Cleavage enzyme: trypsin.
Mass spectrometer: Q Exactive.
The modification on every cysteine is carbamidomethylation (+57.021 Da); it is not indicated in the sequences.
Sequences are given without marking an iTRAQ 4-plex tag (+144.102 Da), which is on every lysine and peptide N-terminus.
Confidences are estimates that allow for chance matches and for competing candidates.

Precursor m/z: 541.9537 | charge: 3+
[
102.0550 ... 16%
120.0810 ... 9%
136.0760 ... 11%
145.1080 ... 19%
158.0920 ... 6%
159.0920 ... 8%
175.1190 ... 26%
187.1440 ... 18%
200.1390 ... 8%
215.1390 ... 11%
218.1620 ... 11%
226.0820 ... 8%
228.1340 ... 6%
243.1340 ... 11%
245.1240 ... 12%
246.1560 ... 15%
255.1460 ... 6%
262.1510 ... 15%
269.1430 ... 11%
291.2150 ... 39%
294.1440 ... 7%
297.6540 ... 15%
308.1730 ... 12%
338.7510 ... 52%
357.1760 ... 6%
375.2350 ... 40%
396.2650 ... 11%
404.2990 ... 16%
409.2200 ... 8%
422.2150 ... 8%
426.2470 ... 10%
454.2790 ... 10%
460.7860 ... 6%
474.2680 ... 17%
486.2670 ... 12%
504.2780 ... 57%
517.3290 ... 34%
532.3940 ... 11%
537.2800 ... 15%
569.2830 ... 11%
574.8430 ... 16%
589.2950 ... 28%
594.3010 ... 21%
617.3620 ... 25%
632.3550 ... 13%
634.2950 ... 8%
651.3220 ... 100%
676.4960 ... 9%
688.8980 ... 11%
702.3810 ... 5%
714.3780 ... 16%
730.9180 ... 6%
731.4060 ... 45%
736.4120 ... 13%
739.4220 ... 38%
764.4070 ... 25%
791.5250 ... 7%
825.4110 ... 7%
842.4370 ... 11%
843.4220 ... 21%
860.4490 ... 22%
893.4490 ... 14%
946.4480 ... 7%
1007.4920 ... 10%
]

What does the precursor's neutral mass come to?
1622.839 Da, the result of (m/z minus 1.00728) times 3.

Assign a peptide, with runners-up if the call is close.
YTQGGLENLELSR
How sure: 0.99

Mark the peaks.
b5 = 651.3220; y4 = 504.2780; y6 = 731.4060; y3 = 375.2350; y1 = 175.1190; y5 = 617.3620; b6 = 764.4070; y7 = 860.4490; b4 = 594.3010; y7-NH3 = 843.4220; tag ion = 145.1080; y6-NH3 = 714.3780; Imm-E = 102.0550; y2 = 262.1510; b3 = 537.2800; b7 = 893.4490; a6 = 736.4120; b1 = 308.1730; y4-H2O = 486.2670; y2-NH3 = 245.1240; LE-CO internal = 215.1390; y7-H2O = 842.4370; LE internal = 243.1340; Imm-Y = 136.0760; b8 = 1007.4920; b5-NH3 = 634.2950; y7-NH3(2+) = 422.2150; NL-CO internal = 200.1390; b2 = 409.2200; LEN internal = 357.1760; y1-NH3 = 158.0920; NL internal = 228.1340